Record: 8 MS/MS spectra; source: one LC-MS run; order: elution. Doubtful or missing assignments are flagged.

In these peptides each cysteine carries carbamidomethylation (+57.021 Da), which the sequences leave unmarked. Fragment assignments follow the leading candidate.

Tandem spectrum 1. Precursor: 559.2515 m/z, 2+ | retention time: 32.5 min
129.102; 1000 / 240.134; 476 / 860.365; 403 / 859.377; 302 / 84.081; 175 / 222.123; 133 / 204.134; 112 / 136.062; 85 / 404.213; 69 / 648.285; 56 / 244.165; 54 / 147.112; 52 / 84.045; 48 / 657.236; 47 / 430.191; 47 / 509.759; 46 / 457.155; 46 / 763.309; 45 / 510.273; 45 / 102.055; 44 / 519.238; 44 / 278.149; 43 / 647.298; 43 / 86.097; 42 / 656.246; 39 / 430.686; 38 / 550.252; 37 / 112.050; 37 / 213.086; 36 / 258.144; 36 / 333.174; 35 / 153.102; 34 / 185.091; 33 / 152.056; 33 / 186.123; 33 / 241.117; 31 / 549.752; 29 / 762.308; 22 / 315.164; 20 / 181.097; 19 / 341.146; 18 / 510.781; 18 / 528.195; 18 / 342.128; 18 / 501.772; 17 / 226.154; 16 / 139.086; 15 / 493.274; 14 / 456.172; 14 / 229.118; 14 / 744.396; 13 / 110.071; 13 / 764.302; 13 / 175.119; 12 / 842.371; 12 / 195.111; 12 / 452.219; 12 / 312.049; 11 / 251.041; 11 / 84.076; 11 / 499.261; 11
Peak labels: y1-H2O at 129.102, b2-H2O at 240.134, y8 at 860.365, imm. K-NH3 at 84.081, y2 at 204.134, y4 at 404.213, y6 at 648.285, y1 at 147.112, imm. E-H2O at 84.045, PDQ[+0.9840]DAE internal at 657.236, PDQ[+0.9840]D internal at 457.155, y7 at 763.309, a1 at 102.055, y5 at 519.238, y8²⁺ at 430.686, p-H2O²⁺ at 550.252, b2 at 258.144, y3 at 333.174, y2-H2O at 186.123, b2-NH3 at 241.117, y3-H2O at 315.164, PDQ[+0.9840]DA internal at 528.195, PDQ[+0.9840] internal at 342.128, b4-H2O at 452.219
Proposed sequence: EKPDQ[+0.9840]DAEGK, 98%
Monoisotopic mass: 1116.4935 Da
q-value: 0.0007
Order not shown by the fragments: E1-K2

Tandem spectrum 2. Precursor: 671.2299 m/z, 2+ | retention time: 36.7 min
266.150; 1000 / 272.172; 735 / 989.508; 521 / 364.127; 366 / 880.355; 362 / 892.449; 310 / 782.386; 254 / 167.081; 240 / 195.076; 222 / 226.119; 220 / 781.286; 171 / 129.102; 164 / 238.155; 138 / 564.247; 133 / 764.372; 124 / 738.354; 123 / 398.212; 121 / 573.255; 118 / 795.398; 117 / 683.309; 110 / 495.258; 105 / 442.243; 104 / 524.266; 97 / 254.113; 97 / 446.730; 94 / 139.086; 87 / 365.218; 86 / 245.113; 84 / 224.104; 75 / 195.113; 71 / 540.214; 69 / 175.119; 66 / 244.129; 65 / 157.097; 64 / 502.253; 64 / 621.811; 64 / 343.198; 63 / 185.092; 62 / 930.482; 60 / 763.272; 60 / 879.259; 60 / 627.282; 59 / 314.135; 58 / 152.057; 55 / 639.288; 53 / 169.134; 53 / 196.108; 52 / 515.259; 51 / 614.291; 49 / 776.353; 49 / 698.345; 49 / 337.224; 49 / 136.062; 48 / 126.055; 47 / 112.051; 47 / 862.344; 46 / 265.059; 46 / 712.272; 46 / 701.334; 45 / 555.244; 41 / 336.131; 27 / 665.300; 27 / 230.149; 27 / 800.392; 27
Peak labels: b3-H3PO4 at 266.150, y2 at 272.172, b3 at 364.127, y8-H3PO4 at 880.355, b2-H3PO4 at 167.081, y7-H3PO4 at 781.286, y4-H3PO4 at 442.243, b4-H3PO4 at 365.218, y4 at 540.214, y1 at 175.119, y7 at 879.259, y6-H3PO4 at 614.291, b2 at 265.059, y6 at 712.272, a3 at 336.131
Proposed sequence: S[+79.9663]PVVS[+79.9663]GDTS[+79.9663]PR, 95% or S[+79.9663]PVVS[+79.9663]GDT[+79.9663]SPR, 5%
The site of the modification is ambiguous.
Monoisotopic mass: 1340.4452 Da
Order not shown by the fragments: S1-P2, G6-D7, T8-S9

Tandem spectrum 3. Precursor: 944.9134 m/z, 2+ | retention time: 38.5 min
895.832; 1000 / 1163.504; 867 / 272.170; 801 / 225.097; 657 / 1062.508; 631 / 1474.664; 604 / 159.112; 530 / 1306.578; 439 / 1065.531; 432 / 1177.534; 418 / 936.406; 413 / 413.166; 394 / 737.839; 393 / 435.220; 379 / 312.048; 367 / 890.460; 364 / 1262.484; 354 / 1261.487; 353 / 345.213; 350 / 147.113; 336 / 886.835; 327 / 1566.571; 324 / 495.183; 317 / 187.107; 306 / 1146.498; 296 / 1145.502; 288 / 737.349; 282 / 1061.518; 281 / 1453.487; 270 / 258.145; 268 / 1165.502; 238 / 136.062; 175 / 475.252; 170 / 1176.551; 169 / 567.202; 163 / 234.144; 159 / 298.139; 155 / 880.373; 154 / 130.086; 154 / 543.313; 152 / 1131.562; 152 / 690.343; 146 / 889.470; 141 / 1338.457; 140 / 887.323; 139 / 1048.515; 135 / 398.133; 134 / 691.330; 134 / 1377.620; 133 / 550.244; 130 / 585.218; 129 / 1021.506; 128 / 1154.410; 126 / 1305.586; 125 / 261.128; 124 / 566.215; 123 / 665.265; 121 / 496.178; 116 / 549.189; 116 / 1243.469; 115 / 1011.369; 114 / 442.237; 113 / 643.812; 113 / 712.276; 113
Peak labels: y10 at 1062.508, y14 at 1474.664, y12 at 1306.578, y11 at 1177.534, p-NH3²⁺ at 936.406, PAED internal at 413.166, y14²⁺ at 737.839, y8 at 890.460, y1 at 147.113, b5-NH3 at 495.183, y2-H2O at 258.145, y4 at 475.252, PAE internal at 298.139, y1-NH3 at 130.086, b4-NH3 at 398.133, y6 at 691.330, y13 at 1377.620, PAEDGD internal at 585.218
Proposed sequence: DANNPAEDGDAKTDQAQ[+0.9840]K, 65% or DANNPAEDGDAKTDQ[+0.9840]AQK, 35%
The site of the modification is ambiguous.

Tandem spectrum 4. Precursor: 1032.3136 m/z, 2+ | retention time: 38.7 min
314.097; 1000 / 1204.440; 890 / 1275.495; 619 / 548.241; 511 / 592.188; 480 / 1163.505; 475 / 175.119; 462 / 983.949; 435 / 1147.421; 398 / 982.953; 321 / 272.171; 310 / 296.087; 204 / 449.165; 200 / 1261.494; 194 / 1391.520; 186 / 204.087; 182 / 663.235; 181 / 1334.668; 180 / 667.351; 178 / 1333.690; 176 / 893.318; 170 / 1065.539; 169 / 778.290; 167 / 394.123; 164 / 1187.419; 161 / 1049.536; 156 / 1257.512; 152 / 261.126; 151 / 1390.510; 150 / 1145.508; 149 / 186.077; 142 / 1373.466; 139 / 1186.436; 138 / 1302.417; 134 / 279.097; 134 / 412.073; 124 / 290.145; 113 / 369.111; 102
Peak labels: b3-H3PO4 at 314.097, y12-H3PO4 at 1204.440, y5 at 548.241, b5-H3PO4 at 592.188, y1 at 175.119, y11-H3PO4 at 1147.421, y14-H3PO4 13C at 1391.520, y8 at 893.318, y7 at 778.290, DYD internal at 394.123, y14-H3PO4 at 1390.510, y13 at 1373.466, y12 at 1302.417, DY internal at 279.097, b3 at 412.073, y2 at 290.145
Proposed sequence: S[+79.9663]EDYDAGGS[+79.9663]QDDDGSNDR picked at isotope +1, 99%
Monoisotopic mass: 2061.6110 Da
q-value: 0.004
Order not shown by the fragments: S1-D3, Y4-D5, G7-Q10, G14-N16

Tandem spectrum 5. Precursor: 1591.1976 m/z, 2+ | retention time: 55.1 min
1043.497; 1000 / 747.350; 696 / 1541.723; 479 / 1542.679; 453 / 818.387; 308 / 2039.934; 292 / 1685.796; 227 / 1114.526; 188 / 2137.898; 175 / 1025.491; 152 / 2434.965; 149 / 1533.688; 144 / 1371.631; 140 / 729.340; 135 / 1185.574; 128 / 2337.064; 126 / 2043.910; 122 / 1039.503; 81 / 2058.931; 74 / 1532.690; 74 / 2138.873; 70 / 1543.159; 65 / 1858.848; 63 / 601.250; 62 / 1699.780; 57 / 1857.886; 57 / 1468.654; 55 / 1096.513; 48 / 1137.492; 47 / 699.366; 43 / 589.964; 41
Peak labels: y10 at 1043.497, y7 at 747.350, y8 at 818.387, y17 at 1685.796, y11 at 1114.526, b21 at 2137.898, y10-H2O at 1025.491, y27²⁺ at 1371.631, y7-H2O at 729.340, y12 at 1185.574, y21 at 2043.910, b10-H3PO4 at 1039.503, PASSEE internal at 601.250, b15-H3PO4 at 1468.654, b10 at 1137.492, PSEEKK internal at 699.366
Proposed sequence: AGET[+79.9663]PSEEKKGEGDAATEQAAPQAPASSEEK picked at isotope +1, 85%
Monoisotopic mass: 3179.3780 Da
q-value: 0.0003
Order not shown by the fragments: A1-T4, P5-K10, G11-D14, A15-Q19, P22-Q23, P25-K31

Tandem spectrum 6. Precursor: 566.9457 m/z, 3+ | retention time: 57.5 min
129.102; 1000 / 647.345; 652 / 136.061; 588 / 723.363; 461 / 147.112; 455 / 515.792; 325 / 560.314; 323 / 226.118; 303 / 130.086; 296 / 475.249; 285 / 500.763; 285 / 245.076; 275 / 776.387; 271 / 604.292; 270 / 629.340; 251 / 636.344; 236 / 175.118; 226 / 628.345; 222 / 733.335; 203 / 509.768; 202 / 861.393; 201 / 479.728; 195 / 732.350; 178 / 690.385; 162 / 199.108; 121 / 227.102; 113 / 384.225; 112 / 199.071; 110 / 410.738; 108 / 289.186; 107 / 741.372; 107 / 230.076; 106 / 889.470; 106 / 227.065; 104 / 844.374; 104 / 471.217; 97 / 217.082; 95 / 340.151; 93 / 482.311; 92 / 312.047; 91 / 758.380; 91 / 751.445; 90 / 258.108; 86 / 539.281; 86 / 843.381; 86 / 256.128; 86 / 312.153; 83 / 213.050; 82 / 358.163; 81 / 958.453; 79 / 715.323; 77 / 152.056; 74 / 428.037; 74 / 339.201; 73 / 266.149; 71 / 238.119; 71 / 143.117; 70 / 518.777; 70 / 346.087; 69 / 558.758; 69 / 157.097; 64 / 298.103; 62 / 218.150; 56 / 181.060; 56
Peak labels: y1-H2O at 129.102, b7-H2O at 723.363, y1 at 147.112, y1-NH3 at 130.086, y5 at 475.249, b2 at 245.076, y15-H2O²⁺ at 776.387, y6 at 604.292, y7 at 733.335, y8 at 861.393, y9²⁺ at 479.728, KPSA internal at 384.225, y3 at 289.186, b7 at 741.372, b2-H2O at 227.065, y8-NH3 at 844.374, y9-NH3²⁺ at 471.217, a2 at 217.082, b3-H2O at 340.151, GEA internal at 258.108, y8-H2O at 843.381, PSA internal at 256.128, b3 at 358.163, y9 at 958.453, y7-H2O at 715.323, PSA-H2O internal at 238.119, y11²⁺ at 558.758, y2 at 218.150
Proposed sequence: EDLKPSAPQQ[+0.9840]EGEAAK, 75% or EDLKPSAPQ[+0.9840]QEGEAAK, 20%
The site of the modification is ambiguous.

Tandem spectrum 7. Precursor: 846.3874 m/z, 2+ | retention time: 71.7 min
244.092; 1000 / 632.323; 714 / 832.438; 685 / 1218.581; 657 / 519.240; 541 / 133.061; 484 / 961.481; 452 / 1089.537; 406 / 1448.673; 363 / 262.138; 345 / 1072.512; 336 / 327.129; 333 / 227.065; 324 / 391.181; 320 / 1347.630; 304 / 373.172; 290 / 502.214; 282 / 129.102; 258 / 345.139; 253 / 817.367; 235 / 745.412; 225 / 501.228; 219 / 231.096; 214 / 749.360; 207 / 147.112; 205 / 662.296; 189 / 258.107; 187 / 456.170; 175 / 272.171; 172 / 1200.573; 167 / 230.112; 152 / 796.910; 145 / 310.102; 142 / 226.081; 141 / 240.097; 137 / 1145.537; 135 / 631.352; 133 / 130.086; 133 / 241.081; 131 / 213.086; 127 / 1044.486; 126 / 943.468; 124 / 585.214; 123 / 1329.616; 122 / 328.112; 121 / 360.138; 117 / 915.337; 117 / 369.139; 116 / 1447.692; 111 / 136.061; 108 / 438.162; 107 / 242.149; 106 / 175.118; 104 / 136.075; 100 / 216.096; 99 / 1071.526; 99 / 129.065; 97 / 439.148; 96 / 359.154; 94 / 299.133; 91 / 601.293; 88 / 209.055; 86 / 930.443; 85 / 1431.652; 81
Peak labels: b2 at 244.092, y5 at 632.323, y7 at 832.438, y10 at 1218.581, y4 at 519.240, y8 at 961.481, y9 at 1089.537, y12 at 1448.673, y2 at 262.138, y9-NH3 at 1072.512, b3-H2O at 327.129, b2-NH3 at 227.065, y3 at 391.181, y11 at 1347.630, y3-H2O at 373.172, y4-NH3 at 502.214, y1-H2O at 129.102, b3 at 345.139, y6 at 745.412, y4-H2O at 501.228, TQ[+0.9840] internal at 231.096, y1 at 147.112, EQ internal at 258.107, b4-H2O at 456.170, y10-H2O at 1200.573, QT internal at 230.112, b2-H2O at 226.081, EQ-H2O internal at 240.097, y1-NH3 at 130.086, TQ[+0.9840]-H2O internal at 213.086, y8-H2O at 943.468, b5-H2O at 585.214, y11-H2O at 1329.616, b3-NH3 at 328.112, TQ[+0.9840]E internal at 360.138, LQ internal at 242.149, a2 at 216.096, y9-H2O at 1071.526, QTQ[+0.9840] internal at 359.154, y12-NH3 at 1431.652
Proposed sequence: DQTQ[+0.9840]EQESLLQEDK, 90% or DQTQEQESLLQEDK picked at isotope +1, 10%
Deamidation and a 13C precursor both add about 1 Da.
Monoisotopic mass: 1690.7534 Da
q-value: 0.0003
Order not shown by the fragments: D1-Q2

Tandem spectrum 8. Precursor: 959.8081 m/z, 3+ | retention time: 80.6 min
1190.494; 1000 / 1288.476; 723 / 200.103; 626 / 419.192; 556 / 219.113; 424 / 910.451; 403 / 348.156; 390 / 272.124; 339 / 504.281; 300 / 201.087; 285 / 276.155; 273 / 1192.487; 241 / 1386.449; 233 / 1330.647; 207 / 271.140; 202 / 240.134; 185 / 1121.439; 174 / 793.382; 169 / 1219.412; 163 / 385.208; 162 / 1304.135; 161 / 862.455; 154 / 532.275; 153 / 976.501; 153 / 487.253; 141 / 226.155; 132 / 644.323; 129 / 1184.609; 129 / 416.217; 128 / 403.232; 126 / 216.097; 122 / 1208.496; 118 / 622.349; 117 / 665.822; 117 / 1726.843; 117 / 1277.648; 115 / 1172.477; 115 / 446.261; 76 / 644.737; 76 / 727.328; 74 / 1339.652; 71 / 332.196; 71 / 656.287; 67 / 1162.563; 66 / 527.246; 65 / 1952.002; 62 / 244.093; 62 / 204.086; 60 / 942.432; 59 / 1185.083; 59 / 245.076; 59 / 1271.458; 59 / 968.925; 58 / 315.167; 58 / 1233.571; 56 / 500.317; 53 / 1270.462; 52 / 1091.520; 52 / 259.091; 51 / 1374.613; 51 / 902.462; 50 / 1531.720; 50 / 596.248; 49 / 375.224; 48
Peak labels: b2 at 200.103, y2 at 276.155, y13 at 1330.647, b3 at 271.140, APA internal at 240.134, y26²⁺ at 1304.135, y19²⁺ at 976.501, y13²⁺ at 665.822, y17 at 1726.843, y4 at 446.261, y27²⁺ at 1339.652, y11 at 1162.563, PAASAE internal at 527.246, y19 at 1952.002, y10 at 1091.520, y3 at 375.224
Proposed sequence: AQAPAASAEEPKPVEAPAANSDQ[+0.9840]TVAVKE, 50% or AQAPAASAEEPKPVEAPAAN[+0.9840]SDQTVAVKE, 35%
The site of the modification is ambiguous.

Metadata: The study covers Macaca mulatta and Rattus norvegicus. The sample: material: dorsolateral prefrontal cortex; time: 15.5 years of age; age group: young; extract: heat-stable fraction, TiO2 phosphopeptide enrichment. The proteins were cleaved with trypsin. Instrument of acquisition: Q Exactive.